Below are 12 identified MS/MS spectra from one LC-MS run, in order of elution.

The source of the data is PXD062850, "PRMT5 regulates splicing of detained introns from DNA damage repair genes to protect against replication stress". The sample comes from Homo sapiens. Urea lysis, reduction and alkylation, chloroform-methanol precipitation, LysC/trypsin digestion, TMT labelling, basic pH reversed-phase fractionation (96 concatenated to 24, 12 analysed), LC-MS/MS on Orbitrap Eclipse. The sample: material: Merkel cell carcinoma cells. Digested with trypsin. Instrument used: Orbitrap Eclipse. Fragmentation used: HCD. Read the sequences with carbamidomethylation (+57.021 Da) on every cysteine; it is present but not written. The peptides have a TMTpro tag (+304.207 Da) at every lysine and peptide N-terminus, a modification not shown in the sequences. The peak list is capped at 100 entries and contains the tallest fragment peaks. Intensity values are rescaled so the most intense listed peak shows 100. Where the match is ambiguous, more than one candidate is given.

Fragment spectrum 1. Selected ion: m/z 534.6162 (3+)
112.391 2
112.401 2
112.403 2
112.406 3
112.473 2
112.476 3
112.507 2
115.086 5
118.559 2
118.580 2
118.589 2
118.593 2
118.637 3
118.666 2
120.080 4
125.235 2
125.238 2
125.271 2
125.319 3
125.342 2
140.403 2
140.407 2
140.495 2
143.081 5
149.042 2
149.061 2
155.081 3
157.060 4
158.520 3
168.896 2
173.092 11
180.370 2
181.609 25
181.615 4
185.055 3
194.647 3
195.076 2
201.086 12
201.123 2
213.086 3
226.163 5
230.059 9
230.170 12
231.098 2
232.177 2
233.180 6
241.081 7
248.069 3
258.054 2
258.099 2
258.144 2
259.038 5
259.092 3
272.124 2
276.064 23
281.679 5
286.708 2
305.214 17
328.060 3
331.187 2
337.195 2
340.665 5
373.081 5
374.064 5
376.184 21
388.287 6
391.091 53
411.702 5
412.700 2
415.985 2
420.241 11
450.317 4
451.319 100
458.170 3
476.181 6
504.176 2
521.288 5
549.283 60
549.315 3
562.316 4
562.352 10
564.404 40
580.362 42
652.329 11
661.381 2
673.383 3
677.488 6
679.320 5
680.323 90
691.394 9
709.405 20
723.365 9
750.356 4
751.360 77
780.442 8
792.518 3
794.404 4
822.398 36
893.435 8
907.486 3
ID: DEMAAAEEK
Match probability: 99%
Formula: C55[13C]14H114N12[15N]4O24S
Cleavages seen: 8 of 8
Protein match: E3 ubiquitin-protein ligase RNF213 (RNF213, Q63HN8)
Location: 319-327
Fragment annotation:
  451.319 y1 +K
  226.163 y1(2+)
  580.362 y2 +E
  709.405 y3 +E
  780.442 y4 +A
  420.241 b1 +D
  549.283 b2 +E
  680.323 b3 +M
  751.360 b4 +A
  822.398 b5 +A
  893.435 b6 +A
  562.352 y2-H2O
  281.679 y2-H2O(2+)
  691.394 y3-H2O
  521.288 a2
  652.329 a3
  723.365 a4
  794.404 a5
  115.086 internal AA-CO
  143.081 internal AA
  173.092 internal AE-CO
  201.086 internal AE
  231.098 internal EE-CO
  241.081 internal EE-H2O
  259.092 internal EE
  272.124 internal AAE
  305.214 intact tag

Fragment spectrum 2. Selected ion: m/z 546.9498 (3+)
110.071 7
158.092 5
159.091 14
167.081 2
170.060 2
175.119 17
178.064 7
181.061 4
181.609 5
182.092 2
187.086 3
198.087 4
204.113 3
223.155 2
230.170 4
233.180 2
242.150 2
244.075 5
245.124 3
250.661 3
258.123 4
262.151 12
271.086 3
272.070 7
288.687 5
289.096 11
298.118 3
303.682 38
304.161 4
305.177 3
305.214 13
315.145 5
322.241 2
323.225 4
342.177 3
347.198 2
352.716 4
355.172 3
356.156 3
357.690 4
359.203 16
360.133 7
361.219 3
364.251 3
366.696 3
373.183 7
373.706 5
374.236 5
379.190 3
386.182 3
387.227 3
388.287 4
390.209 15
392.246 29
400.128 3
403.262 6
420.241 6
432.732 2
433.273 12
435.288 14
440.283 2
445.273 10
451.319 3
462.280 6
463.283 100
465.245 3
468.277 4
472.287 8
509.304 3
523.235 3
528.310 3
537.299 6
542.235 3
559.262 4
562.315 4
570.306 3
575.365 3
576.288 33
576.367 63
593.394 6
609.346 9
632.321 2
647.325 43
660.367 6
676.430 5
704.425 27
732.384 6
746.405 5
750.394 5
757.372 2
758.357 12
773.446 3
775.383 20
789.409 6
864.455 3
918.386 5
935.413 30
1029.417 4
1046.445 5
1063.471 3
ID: SALQCQAWQSR
Match probability: 99%
Formula: C63[13C]7H112N20[15N]2O21S
Cleavages seen: 10 of 10
Protein match: Lysosomal phospholipase A and acyltransferase (PLA2G15, Q8NCC3)
Location: 367-377
Fragment annotation:
  175.119 y1 +R
  262.151 y2 +S
  390.209 y3 +Q
  576.288 y4 +W
  647.325 y5 +A
  775.383 y6 +Q
  935.413 y7 +C
  1063.471 y8 +Q
  392.246 b1 +S
  463.283 b2 +A
  576.367 b3 +L
  704.425 b4 +Q
  864.455 b5 +C
  158.092 y1-NH3
  245.124 y2-NH3
  373.183 y3-NH3
  559.262 y4-NH3
  757.372 y6-H2O
  758.357 y6-NH3
  379.190 y6-H2O(2+)
  918.386 y7-NH3
  1046.445 y8-NH3
  523.235 y8-H2O(2+)
  445.273 b2-H2O
  364.251 a1
  435.288 a2
  676.430 a4
  242.150 internal LQ
  258.123 internal AW
  289.096 internal QC
  315.145 internal WQ
  360.133 internal CQA
  386.182 internal QAW
  159.091 immonium W
  305.214 intact tag

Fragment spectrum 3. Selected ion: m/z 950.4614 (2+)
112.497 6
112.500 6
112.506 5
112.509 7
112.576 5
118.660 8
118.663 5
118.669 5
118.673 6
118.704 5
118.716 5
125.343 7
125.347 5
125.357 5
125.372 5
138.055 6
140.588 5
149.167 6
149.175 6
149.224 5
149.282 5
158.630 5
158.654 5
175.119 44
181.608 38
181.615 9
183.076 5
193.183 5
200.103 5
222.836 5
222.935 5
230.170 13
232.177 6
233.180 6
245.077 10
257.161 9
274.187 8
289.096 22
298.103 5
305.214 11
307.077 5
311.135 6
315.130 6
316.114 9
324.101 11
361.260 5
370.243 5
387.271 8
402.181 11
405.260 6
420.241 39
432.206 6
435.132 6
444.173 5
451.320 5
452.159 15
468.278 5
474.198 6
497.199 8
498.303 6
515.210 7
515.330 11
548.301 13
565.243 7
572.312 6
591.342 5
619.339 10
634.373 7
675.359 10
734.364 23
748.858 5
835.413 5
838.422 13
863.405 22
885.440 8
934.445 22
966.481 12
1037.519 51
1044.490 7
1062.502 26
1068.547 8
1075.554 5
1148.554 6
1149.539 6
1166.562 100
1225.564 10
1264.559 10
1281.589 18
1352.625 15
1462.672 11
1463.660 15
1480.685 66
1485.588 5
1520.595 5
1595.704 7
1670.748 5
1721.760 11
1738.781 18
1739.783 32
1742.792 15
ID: DQADEAQYCQLVR
Match probability: 99%
Formula: C73[13C]7H127N21[15N]2O28S
Cleavages seen: 12 of 12
Protein match: Branched-chain alpha-ketoacid dehydrogenase kinase (BCKDK, O14874)
Location: 144-156
Fragment annotation:
  175.119 y1 +R
  274.187 y2 +V
  387.271 y3 +L
  515.330 y4 +Q
  675.359 y5 +C
  838.422 y6 +Y
  966.481 y7 +Q
  1037.519 y8 +A
  1166.562 y9 +E
  1281.589 y10 +D
  1352.625 y11 +A
  1480.685 y12 +Q
  420.241 b1 +D
  548.301 b2 +Q
  619.339 b3 +A
  734.364 b4 +D
  863.405 b5 +E
  934.445 b6 +A
  1062.502 b7 +Q
  1225.564 b8 +Y
  257.161 y2-NH3
  370.243 y3-NH3
  498.303 y4-NH3
  1148.554 y9-H2O
  1149.539 y9-NH3
  1264.559 y10-NH3
  1462.672 y12-H2O
  1463.660 y12-NH3
  1044.490 b7-H2O
  591.342 a3
  835.413 a5
  200.103 internal QA
  245.077 internal DE
  289.096 internal CQ
  298.103 internal ADE-H2O
  315.130 internal QAD
  316.114 internal ADE
  324.101 internal YC
  402.181 internal CQL
  444.173 internal QADE
  452.159 internal QYC
  565.243 internal YCQL
  305.214 intact tag

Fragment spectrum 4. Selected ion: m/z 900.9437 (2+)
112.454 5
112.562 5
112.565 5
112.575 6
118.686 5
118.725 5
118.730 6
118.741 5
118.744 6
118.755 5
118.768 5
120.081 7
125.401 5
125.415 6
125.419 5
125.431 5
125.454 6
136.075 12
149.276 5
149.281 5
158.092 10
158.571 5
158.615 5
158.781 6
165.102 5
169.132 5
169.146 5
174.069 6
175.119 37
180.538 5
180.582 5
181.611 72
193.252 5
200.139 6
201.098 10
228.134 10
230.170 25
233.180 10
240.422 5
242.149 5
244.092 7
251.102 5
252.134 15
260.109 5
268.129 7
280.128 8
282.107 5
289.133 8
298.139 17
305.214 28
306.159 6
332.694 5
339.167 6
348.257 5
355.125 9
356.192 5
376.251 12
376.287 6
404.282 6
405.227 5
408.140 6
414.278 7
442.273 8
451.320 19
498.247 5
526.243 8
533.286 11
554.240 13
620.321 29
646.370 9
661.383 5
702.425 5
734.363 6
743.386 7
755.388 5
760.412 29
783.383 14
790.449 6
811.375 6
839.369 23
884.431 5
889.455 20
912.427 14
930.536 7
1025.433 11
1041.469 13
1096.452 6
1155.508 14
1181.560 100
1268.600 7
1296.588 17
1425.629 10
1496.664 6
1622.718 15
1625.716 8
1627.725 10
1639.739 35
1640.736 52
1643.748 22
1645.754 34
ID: AEDYEENLQVMR
Match probability: 99%
Formula: C70[13C]7H122N18[15N]2O27S
Cleavages seen: 11 of 11
Protein match: Kinesin-like protein KIF23 (KIF23, Q02241)
Location: 417-428
Fragment annotation:
  175.119 y1 +R
  306.159 y2 +M
  405.227 y3 +V
  533.286 y4 +Q
  646.370 y5 +L
  760.412 y6 +N
  889.455 y7 +E
  1181.560 y9 +YE
  1296.588 y10 +D
  1425.629 y11 +E
  376.251 b1 +A
  620.321 b3 +ED
  783.383 b4 +Y
  912.427 b5 +E
  1041.469 b6 +E
  1155.508 b7 +N
  1268.600 b8 +L
  158.092 y1-NH3
  289.133 y2-NH3
  743.386 y6-NH3
  348.257 a1
  755.388 a4
  884.431 a5
  356.192 internal NLQ
  408.140 internal EDY
  136.075 immonium Y
  305.214 intact tag

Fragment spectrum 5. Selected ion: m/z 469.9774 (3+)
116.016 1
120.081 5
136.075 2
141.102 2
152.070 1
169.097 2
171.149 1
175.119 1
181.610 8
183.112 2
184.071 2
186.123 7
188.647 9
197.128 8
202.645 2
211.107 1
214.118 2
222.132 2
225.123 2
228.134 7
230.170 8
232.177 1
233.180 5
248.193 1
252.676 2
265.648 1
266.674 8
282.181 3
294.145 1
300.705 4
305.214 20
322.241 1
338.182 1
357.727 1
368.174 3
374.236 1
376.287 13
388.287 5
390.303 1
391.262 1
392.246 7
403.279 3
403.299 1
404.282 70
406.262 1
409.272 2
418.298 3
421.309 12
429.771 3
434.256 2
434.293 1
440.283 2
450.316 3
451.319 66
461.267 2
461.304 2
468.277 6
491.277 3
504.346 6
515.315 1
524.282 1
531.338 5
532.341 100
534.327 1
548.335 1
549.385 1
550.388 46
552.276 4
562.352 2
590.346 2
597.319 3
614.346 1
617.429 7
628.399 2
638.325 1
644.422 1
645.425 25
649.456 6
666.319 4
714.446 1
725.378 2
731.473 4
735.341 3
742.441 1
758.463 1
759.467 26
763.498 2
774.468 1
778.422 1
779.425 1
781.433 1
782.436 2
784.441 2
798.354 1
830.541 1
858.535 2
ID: VQINVVK
Match probability: 99%
Formula: C52[13C]14H116N12[15N]4O16
Cleavages seen: 6 of 6
Protein match: Nesprin-2 (SYNE2, Q8WXH0)
Location: 823-829
Fragment annotation:
  451.319 y1 +K
  550.388 y2 +V
  649.456 y3 +V
  763.498 y4 +N
  404.282 b1 +V
  532.341 b2 +Q
  645.425 b3 +I
  759.467 b4 +N
  858.535 b5 +V
  434.293 y1-NH3
  515.315 b2-NH3
  628.399 b3-NH3
  742.441 b4-NH3
  376.287 a1
  504.346 a2
  617.429 a3
  731.473 a4
  830.541 a5
  186.123 internal NV-CO
  214.118 internal NV
  228.134 internal IN
  305.214 intact tag

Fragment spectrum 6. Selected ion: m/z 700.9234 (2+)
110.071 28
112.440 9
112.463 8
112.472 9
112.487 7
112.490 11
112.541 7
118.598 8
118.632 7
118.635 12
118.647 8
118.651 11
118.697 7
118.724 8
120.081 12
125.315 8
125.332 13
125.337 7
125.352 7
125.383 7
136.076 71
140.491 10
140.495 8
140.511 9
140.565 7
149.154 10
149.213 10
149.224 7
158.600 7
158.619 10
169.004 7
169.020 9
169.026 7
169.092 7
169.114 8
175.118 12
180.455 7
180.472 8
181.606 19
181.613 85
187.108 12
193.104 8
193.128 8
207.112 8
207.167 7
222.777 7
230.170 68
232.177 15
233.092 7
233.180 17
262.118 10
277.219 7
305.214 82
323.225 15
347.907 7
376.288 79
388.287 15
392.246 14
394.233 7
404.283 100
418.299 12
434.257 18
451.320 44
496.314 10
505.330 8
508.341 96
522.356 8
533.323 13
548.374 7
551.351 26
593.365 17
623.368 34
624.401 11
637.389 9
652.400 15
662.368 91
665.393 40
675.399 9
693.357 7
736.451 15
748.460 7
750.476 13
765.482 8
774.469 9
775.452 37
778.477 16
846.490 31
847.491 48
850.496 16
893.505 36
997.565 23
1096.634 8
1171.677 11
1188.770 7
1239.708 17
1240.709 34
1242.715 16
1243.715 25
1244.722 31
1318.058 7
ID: VFNLDGK
Match probability: 99%
Formula: C52[13C]14H107N11[15N]4O17
Cleavages seen: 6 of 6
Protein match: tRNA (guanine(37)-N(1))-methyltransferase (TRMT5, Q32P41)
Location: 351-357
Fragment annotation:
  451.320 y1 +K
  508.341 y2 +G
  623.368 y3 +D
  736.451 y4 +L
  850.496 y5 +N
  997.565 y6 +F
  404.283 b1 +V
  551.351 b2 +F
  665.393 b3 +N
  778.477 b4 +L
  893.505 b5 +D
  376.288 a1
  120.081 immonium F
  305.214 intact tag

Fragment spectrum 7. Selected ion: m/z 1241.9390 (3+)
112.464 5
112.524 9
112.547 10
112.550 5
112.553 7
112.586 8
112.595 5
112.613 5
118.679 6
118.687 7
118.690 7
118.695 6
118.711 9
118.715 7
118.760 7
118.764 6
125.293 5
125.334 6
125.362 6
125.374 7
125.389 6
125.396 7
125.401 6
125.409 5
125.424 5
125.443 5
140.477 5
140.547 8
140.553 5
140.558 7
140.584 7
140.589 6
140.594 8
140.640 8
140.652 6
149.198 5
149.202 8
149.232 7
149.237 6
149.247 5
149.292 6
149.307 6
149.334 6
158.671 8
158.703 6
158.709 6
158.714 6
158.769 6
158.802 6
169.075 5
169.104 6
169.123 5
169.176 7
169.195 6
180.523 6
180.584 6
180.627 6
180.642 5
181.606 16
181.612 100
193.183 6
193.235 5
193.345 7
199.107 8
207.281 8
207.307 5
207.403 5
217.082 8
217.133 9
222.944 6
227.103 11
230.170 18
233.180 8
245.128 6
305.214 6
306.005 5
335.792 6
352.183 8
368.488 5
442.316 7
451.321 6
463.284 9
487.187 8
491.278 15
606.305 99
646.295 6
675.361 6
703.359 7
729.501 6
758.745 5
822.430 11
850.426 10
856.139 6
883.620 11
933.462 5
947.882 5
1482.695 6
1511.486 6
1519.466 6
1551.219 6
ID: GEDPFTSETVDPEMEGDDNLGGEDKK
Match probability: 90%
Formula: C139[13C]21H250N32[15N]6O60S
Cleavages seen: 7 of 25
Protein match: A-kinase anchor protein 8 (AKAP8, O43823)
Location: 542-567
Fragment annotation:
  451.321 y1 +K
  883.620 y2 +K
  442.316 y2(2+)
  491.278 b2 +GE
  606.305 b3 +D
  703.359 b4 +P
  850.426 b5 +F
  1482.695 b11
  933.462 b6-H2O
  463.284 a2
  675.361 a4
  822.430 a5
  487.187 internal PEME
  305.214 intact tag

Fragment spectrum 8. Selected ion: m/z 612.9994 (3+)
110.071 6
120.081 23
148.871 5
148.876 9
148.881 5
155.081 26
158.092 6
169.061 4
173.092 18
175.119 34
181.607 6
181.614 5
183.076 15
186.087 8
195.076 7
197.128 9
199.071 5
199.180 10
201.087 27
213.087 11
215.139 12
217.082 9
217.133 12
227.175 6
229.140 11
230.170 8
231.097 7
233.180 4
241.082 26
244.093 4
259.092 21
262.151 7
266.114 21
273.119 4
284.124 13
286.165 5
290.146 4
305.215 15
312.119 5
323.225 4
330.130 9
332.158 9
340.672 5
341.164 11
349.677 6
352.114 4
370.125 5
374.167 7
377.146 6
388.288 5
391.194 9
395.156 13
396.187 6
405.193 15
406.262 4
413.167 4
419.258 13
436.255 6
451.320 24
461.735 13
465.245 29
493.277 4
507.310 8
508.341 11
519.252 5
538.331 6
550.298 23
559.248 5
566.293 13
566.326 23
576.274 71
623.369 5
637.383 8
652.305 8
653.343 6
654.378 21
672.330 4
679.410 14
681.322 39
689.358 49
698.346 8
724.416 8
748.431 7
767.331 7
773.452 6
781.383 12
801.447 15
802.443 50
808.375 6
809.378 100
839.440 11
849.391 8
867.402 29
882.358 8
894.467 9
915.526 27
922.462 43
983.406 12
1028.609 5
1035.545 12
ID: CTDQLLLLGQTDR
Match probability: 99%
Formula: C71[13C]7H134N20[15N]2O26S
Cleavages seen: 12 of 12
Protein match: WD repeat-containing protein 11 (WDR11, Q9BZH6)
Location: 1000-1012
Fragment annotation:
  175.119 y1 +R
  290.146 y2 +D
  391.194 y3 +T
  519.252 y4 +Q
  576.274 y5 +G
  689.358 y6 +L
  802.443 y7 +L
  915.526 y8 +L
  1028.609 y9 +L
  465.245 b1 +C
  566.293 b2 +T
  681.322 b3 +D
  809.378 b4 +Q
  922.462 b5 +L
  1035.545 b6 +L
  158.092 y1-NH3
  273.119 y2-NH3
  374.167 y3-NH3
  559.248 y5-NH3
  672.330 y6-NH3
  781.383 a4
  894.467 a5
  305.215 intact tag

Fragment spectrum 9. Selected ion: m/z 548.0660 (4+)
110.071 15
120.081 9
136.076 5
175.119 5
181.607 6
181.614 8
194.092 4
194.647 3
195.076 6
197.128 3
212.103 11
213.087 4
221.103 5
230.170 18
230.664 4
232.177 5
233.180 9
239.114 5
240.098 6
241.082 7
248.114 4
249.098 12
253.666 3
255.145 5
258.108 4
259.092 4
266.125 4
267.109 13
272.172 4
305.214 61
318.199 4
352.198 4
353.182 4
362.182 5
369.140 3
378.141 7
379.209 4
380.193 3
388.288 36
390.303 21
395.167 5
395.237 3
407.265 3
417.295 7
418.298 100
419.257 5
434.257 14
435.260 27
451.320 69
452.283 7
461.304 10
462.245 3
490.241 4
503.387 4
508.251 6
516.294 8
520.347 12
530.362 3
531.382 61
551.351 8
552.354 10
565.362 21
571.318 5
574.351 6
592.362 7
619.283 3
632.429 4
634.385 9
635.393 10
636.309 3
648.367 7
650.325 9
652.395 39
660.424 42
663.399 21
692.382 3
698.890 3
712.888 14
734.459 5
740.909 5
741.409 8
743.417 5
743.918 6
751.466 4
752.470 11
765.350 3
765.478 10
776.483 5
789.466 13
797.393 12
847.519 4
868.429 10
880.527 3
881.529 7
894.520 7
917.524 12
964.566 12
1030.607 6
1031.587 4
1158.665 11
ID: LLEEQLQHEISNK
Match probability: 99%
Formula: C84[13C]14H163N21[15N]4O30
Cleavages seen: 12 of 12
Protein match: Kinectin (KTN1, Q86UP2)
Location: 684-696
Fragment annotation:
  451.320 y1 +K
  565.362 y2 +N
  652.395 y3 +S
  765.478 y4 +I
  894.520 y5 +E
  1031.587 y6 +H
  516.294 y6(2+)
  418.298 b1 +L
  531.382 b2 +L
  660.424 b3 +E
  789.466 b4 +E
  917.524 b5 +Q
  1030.607 b6 +L
  1158.665 b7 +Q
  648.367 b8(2+) +H
  712.888 b9(2+) +E
  634.385 y3-H2O
  571.318 y7-H2O(2+)
  692.382 y9-NH3(2+)
  390.303 a1
  503.387 a2
  632.429 a3
  239.114 internal HE-CO
  240.098 internal EQ-H2O
  241.082 internal EE-H2O
  249.098 internal HE-H2O
  258.108 internal EQ
  259.092 internal EE
  266.125 internal QH
  267.109 internal HE
  362.182 internal HEI-H2O
  379.209 internal LQH
  380.193 internal HEI
  395.167 internal QHE
  508.251 internal LQHE
  110.071 immonium H
  305.214 intact tag

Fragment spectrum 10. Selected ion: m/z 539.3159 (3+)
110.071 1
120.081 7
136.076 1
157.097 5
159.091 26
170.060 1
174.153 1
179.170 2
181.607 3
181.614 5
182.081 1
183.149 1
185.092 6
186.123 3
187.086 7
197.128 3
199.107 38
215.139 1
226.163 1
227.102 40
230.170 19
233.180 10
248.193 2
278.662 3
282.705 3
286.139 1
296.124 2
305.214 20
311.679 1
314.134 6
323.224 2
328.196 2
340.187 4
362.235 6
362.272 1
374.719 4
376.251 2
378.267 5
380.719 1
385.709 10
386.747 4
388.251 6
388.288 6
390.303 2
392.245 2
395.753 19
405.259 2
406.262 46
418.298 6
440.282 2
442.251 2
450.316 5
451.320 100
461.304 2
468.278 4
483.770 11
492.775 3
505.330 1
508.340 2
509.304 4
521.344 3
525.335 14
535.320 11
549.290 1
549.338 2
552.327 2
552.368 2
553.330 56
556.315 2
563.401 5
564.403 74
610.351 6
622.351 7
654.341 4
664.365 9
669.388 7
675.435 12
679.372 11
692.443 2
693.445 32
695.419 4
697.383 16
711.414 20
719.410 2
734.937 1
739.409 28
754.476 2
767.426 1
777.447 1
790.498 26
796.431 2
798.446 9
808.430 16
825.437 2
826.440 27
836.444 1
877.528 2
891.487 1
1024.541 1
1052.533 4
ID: TFWSPELK
Match probability: 99%
Formula: C65[13C]14H120N12[15N]4O19
Cleavages seen: 7 of 7
Fragment annotation:
  451.320 y1 +K
  226.163 y1(2+)
  564.403 y2 +L
  282.705 y2(2+)
  693.445 y3 +E
  790.498 y4 +P
  395.753 y4(2+)
  877.528 y5 +S
  406.262 b1 +T
  553.330 b2 +F
  739.409 b3 +W
  826.440 b4 +S
  1052.533 b6 +PE
  675.435 y3-H2O
  386.747 y4-H2O(2+)
  535.320 b2-H2O
  808.430 b4-H2O
  378.267 a1
  525.335 a2
  711.414 a3
  798.446 a4
  1024.541 a6
  157.097 internal SP-CO
  185.092 internal SP
  199.107 internal PE-CO
  227.102 internal PE
  296.124 internal SPE-H2O
  314.134 internal SPE
  340.187 internal PEL
  120.081 immonium F
  159.091 immonium W
  305.214 intact tag

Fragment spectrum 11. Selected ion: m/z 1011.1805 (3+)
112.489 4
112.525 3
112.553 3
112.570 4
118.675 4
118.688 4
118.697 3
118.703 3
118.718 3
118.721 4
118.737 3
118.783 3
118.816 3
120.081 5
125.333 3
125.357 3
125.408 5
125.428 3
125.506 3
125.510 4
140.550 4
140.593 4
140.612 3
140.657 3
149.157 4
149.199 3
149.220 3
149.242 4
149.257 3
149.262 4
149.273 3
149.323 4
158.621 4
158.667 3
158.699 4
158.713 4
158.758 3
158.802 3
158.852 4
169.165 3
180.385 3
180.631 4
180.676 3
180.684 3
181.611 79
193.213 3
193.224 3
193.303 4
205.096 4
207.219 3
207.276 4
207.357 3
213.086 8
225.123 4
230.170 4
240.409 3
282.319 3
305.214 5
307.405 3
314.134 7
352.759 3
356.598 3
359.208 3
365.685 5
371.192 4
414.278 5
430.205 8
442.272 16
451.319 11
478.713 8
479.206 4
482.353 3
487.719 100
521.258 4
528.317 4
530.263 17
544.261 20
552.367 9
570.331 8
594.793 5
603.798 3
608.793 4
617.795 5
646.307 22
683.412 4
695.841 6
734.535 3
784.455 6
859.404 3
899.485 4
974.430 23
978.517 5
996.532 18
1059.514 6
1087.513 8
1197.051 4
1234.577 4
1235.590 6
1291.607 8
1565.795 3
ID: HQCEDIFGVQLEGAFPDTMTK
Match probability: 99%
Formula: C121[13C]14H209N29[15N]4O41S2
Cleavages seen: 15 of 20
Protein match: tRNA-dihydrouridine(47) synthase [NAD(P)(+)]-like (DUS3L, Q96G46)
Location: 356-376
Fragment annotation:
  451.319 y1 +K
  552.367 y2 +T
  683.412 y3 +M
  784.455 y4 +T
  899.485 y5 +D
  996.532 y6 +P
  442.272 b1 +H
  570.331 b2 +Q
  365.685 b3(2+) +C
  859.404 b4 +E
  430.205 b4(2+)
  974.430 b5 +D
  487.719 b5(2+)
  1087.513 b6 +I
  544.261 b6(2+)
  1234.577 b7 +F
  617.795 b7(2+)
  1291.607 b8 +G
  646.307 b8(2+)
  695.841 b9(2+) +V
  978.517 y6-H2O
  478.713 b5-H2O(2+)
  479.206 b5-NH3(2+)
  608.793 b7-H2O(2+)
  414.278 a1
  1059.514 a6
  205.096 internal FG
  213.086 internal PD
  314.134 internal PDT
  371.192 internal QLE
  120.081 immonium F
  305.214 intact tag
  1235.590 b7 13C

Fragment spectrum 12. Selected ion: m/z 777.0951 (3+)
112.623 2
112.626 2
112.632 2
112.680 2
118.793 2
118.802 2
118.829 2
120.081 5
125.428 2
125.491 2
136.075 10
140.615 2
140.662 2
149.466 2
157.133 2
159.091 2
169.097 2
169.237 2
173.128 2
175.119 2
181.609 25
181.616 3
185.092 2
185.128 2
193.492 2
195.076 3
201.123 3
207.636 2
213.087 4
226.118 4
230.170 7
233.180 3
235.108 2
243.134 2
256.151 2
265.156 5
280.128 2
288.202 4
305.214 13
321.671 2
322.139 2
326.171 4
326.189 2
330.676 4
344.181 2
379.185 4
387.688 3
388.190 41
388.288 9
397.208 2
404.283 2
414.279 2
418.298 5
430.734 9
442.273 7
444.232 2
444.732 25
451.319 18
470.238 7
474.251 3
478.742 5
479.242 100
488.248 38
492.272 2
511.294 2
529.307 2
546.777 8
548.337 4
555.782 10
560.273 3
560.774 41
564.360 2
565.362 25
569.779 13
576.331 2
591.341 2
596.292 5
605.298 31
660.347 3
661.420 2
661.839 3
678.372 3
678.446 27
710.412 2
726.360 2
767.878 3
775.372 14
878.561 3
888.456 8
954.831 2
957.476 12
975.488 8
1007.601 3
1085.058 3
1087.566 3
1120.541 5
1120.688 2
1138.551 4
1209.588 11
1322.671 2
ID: HSMDLSYALETVLNK
Match probability: 99%
Formula: C91[13C]14H171N21[15N]4O31S
Cleavages seen: 13 of 14
Protein match: Protein AAR2 homolog (AAR2, Q9Y312)
Location: 228-242
Fragment annotation:
  451.319 y1 +K
  565.362 y2 +N
  678.446 y3 +L
  878.561 y5 +TV
  1007.601 y6 +E
  1120.688 y7 +L
  442.273 b1 +H
  529.307 b2 +S
  265.156 b2(2+)
  660.347 b3 +M
  330.676 b3(2+)
  775.372 b4 +D
  388.190 b4(2+)
  888.456 b5 +L
  444.732 b5(2+)
  975.488 b6 +S
  488.248 b6(2+)
  1138.551 b7 +Y
  569.779 b7(2+)
  1209.588 b8 +A
  605.298 b8(2+)
  1322.671 b9 +L
  661.839 b9(2+)
  726.360 b10(2+) +E
  548.337 y2-NH3
  661.420 y3-NH3
  511.294 b2-H2O
  256.151 b2-H2O(2+)
  321.671 b3-H2O(2+)
  379.185 b4-H2O(2+)
  957.476 b6-H2O
  479.242 b6-H2O(2+)
  1120.541 b7-H2O
  560.774 b7-H2O(2+)
  596.292 b8-H2O(2+)
  767.878 b11-H2O(2+)
  414.279 a1
  157.133 internal AL-CO
  173.128 internal LS-CO
  185.128 internal AL
  201.123 internal LS
  235.108 internal YA
  243.134 internal LE
  322.139 internal SYA
  326.171 internal LET-H2O
  344.181 internal LET
  136.075 immonium Y
  305.214 intact tag